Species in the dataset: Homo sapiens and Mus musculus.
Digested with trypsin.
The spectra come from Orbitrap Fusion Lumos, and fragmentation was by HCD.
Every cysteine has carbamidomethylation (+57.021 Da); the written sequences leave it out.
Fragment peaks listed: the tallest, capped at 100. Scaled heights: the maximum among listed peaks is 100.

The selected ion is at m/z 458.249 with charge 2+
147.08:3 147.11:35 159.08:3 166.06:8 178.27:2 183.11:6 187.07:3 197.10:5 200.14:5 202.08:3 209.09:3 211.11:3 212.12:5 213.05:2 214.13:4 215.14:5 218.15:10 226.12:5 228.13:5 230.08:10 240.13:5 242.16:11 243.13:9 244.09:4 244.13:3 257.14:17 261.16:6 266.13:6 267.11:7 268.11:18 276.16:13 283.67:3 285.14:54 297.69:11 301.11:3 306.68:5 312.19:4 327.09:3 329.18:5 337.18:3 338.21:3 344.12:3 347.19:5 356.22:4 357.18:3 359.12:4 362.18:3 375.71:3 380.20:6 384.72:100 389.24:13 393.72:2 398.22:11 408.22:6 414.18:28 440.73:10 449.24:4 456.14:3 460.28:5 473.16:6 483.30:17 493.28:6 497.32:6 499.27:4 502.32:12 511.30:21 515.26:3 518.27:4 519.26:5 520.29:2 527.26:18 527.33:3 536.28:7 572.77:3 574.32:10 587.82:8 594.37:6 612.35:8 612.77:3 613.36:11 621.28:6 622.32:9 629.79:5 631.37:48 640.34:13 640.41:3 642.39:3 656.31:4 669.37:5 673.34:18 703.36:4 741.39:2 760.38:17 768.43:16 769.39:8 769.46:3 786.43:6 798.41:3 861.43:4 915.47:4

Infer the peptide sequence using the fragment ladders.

The precursor's neutral mass is 914.483 Da, given m/z 458.249 and charge 2+.

y ladder, read from the C-terminal end, beginning with water plus a proton (19.018):
y1 147.11: +128.09 = K
y2 276.16: +129.05 = E
y3 389.24: +113.08 = L/I
y4 502.32: +113.08 = L/I
y5 631.37: +129.05 = E
y6 768.43: +137.06 = H
From the final y ion to the full peptide (MH+): 147.06 = F

b ions in order from the N-terminus, measured from a proton (1.007):
b2 285.14: +284.13 = a gap (could be F + H, in either order)
b3 414.18: +129.04 = E
b4 527.26: +113.08 = L/I
b5 640.34: +113.08 = L/I
b6 769.39: +129.05 = E
From the last b ion up to MH+ less water: 128.09 = K

Peptide: FHEILEK | calculated mass: 914.486 Da. The ladders do not distinguish L from I.

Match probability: 99%
Peak annotations:
| m/z | ion |
|---|---|
| 147.11 | y1 |
| 215.14 | int. EI-CO |
| 243.13 | int. EI |
| 257.14 | a2 |
| 267.11 | int. HE |
| 276.16 | y2 |
| 285.14 | b2 |
| 338.21 | int. EIL-H2O |
| 356.22 | int. EIL |
| 362.18 | int. HEI-H2O |
| 375.71 | y6-H2O++ |
| 380.20 | int. HEI |
| 384.72 | y6++ |
| 389.24 | y3 |
| 414.18 | b3 |
| 449.24 | prec-H2O++ |
| 493.28 | int. HEIL |
| 499.27 | a4 |
| 502.32 | y4 |
| 527.26 | b4 |
| 612.35 | a5 |
| 613.36 | y5-H2O |
| 631.37 | y5 |
| 640.34 | b5 |
| 741.39 | a6 |
| 768.43 | y6 |
| 769.39 | b6 |
Likely interfering peptide: INDNEIHQFNK/3 at m/z 457.89, with b2 228.13, y2 261.16, y3 408.22, y4 536.28, y5 673.34, y6 786.43, y7 915.47